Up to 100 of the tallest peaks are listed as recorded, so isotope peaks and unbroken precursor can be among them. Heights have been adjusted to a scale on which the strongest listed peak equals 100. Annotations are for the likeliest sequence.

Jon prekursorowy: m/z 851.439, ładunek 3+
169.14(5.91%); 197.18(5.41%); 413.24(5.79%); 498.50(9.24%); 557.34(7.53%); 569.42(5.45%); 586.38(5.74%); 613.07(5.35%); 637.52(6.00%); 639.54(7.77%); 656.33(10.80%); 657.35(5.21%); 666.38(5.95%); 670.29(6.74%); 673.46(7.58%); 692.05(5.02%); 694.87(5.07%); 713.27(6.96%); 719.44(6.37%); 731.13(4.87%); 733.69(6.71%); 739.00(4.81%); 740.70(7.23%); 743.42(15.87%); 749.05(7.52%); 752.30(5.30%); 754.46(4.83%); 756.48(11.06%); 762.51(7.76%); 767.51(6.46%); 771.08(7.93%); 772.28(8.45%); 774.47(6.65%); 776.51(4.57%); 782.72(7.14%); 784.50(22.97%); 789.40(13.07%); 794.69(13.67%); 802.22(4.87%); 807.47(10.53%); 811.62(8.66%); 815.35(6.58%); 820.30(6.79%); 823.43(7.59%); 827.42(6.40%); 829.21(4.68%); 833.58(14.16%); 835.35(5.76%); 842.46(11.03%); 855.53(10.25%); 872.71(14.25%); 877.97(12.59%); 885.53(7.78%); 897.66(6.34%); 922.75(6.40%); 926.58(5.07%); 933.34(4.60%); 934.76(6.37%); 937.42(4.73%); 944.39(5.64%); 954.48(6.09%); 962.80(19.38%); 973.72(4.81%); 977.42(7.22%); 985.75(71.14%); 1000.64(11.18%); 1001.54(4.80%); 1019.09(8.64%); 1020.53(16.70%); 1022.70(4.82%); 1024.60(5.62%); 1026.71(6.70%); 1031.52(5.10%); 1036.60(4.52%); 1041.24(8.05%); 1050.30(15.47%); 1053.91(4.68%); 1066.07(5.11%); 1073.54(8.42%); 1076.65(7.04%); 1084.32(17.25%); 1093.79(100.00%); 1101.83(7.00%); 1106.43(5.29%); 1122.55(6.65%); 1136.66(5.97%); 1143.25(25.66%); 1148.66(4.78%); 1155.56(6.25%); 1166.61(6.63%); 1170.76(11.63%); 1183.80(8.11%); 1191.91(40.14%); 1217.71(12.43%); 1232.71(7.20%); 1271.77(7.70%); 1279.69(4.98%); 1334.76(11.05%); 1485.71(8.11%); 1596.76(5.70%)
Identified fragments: y4+ 498.50 | y5+ 569.42 | y6+ 656.33 | y6+ isotope 657.35 | y7+ 784.50 | y15++ 872.71 | y8+ 897.66 | y17++ 985.75 | b19-H2O++ 1019.09 | y9+ 1026.71 | b10+ 1036.60 | y18-H2O++ 1041.24 | y18++ 1050.30 | b20++ 1076.65 | y19++ 1093.79 | y20++ 1143.25 | y10+ 1155.56 | y21++ 1191.91
Proposed sequence: VAPVSEPEAREMTEEIQSAPLLR
Estimated confidence: 0.99
Next best: none in contention
Elemental formula: C109H182N30O38S | Monoisotopic mass: 2551.2952 Da | Cleavages seen: 15 of 22 | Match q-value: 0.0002 | Measured neutral mass: 2551.295 Da | Order taken from the database: V1-A2, P7-E8, A9-R10, E11-T13, L21-R23

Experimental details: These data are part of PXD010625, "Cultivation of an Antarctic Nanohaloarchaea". The digesting enzyme was trypsin. Instrument | Orbitrap Fusion Lumos. Fragment tolerance: 0.5 m/z.